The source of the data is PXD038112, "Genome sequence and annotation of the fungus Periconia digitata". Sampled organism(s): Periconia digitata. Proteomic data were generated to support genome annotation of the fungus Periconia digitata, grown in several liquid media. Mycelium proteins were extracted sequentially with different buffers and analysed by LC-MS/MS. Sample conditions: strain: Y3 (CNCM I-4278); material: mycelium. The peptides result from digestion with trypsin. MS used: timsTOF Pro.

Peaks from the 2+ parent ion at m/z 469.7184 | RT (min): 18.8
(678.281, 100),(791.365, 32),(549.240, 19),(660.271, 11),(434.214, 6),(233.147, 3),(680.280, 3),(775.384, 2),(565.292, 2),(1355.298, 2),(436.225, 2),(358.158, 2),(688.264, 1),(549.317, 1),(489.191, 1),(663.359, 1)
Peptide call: FLEDMQR, 99%
Calculated mass: 937.4328 Da | Protein match: Sorting nexin-4 (PDIGIT_LOCUS2229, A0A9W4U3E3) | Residues: 405-411 | Observed mass: 937.422 Da
Annotated peaks:
358.16,LED internal
434.21,y3
549.24,y4
660.27,y5-H2O
678.28,y5
791.37,y6